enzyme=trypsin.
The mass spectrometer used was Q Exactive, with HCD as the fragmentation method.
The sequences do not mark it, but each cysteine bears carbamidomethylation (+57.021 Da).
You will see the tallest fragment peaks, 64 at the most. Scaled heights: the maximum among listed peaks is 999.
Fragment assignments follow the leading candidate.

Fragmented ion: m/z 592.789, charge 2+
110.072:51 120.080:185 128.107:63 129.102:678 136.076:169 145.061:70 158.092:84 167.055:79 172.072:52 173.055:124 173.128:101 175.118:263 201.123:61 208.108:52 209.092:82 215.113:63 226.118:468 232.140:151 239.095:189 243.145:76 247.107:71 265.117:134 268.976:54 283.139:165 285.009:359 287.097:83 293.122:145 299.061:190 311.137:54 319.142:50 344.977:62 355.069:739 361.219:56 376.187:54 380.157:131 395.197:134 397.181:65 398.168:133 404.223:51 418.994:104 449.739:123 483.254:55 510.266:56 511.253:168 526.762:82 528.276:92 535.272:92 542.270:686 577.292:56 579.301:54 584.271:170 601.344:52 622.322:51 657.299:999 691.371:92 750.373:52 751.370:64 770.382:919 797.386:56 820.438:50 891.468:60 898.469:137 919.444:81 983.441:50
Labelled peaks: 175.118 y1 +R, 232.140 y2 +G, 395.197 y3 +Y, 542.270 y4 +F, 657.299 y5 +D, 770.382 y6 +L, 898.469 y7 +K, 449.739 y7++, 535.272 y9++ +GN, 173.055 b2 +DG, 287.097 b3 +N, 528.276 b5 +KL, 158.092 y1-NH3, 215.113 y2-NH3, 526.762 y9-NH3++, 397.181 b4-H2O, 398.168 b4-NH3, 510.266 b5-H2O, 511.253 b5-NH3, 145.061 a2, 584.271 precursor-NH3++, 172.072 GN internal, 243.145 NK internal, 311.137 FY internal, 376.187 LDF internal, 120.080 imm. F, 136.076 imm. Y
Leading candidate: DGNKLDFYGR
Confidence: 99%
Modifications: none
Bonds covered: 9 of 9
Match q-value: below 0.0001
Order not shown by the fragments: none